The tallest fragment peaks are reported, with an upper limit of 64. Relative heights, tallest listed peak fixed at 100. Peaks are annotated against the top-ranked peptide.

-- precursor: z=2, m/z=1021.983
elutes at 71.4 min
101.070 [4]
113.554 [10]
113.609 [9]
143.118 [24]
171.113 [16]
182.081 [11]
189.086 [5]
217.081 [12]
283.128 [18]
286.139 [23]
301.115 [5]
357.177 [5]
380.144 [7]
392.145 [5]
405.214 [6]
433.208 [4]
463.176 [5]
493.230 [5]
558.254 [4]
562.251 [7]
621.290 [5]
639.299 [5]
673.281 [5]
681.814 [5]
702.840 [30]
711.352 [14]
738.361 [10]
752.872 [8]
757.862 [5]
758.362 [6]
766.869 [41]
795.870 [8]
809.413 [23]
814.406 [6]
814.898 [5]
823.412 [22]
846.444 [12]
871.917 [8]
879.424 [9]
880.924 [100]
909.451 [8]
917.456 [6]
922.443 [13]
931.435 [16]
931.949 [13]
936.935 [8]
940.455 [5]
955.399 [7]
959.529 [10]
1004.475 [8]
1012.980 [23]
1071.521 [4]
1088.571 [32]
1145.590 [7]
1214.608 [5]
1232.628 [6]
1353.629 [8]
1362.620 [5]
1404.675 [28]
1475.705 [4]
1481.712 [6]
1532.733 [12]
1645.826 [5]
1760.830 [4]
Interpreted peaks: y1 +Y (182.08) | y2 +T (283.13) | y5 +QID (639.30) | y9 (955.40) | y12 +RIE (1353.63) | y13 +K (1481.71) | y15(2+) +FE (879.42) | y16(2+) +D (936.94) | b2 +AV (171.11) | b3 +D (286.14) | b4 +F (433.21) | b5 +E (562.25) | b7 +KR (846.44) | b8 +I (959.53) | b9 +E (1088.57) | b10 +G (1145.59) | b11 +S (1232.63) | b13 +GD (1404.68) | b13(2+) (702.84) | b14 +Q (1532.73) | b14(2+) (766.87) | b15 +I (1645.83) | b15(2+) (823.41) | b16 +D (1760.83) | b16(2+) (880.92) | y3-18 (380.14) | y4-18 (493.23) | y5-18 (621.29) | b11-18 (1214.61) | b14-18(2+) (757.86) | b14-17(2+) (758.36) | b15-18(2+) (814.41) | b15-17(2+) (814.90) | b16-18(2+) (871.92) | b17-18(2+) (922.44) | a2 (143.12) | a4 (405.21) | prec-18(2+) (1012.98) | internal-DT-28 (189.09) | internal-DT (217.08) | internal-GDQ (301.12) | internal-DQI (357.18) | internal-DFE (392.15) | imm Q (101.07)
Best candidate: AVDFEKRIEGSGDQIDTY (99%)
Modified residues: none
Molecular formula: C88H135N23O33
Monoisotopic mass: 2041.9593 Da
Intensity explained: 77%
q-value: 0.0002
Order not fixed by the main ion series: A1-V2, G12-D13

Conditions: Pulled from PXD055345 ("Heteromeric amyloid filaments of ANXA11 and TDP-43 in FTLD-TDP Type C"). Source organism: Homo sapiens. The sample: material: prefrontal cortex, sarkosyl-insoluble filament extract; clinical group: FTLD-TDP type C; extract: sarkosyl-insoluble, chymotrypsin digest; fraction: 1. Digested with chymotrypsin. Setup: Q Exactive Plus, HCD.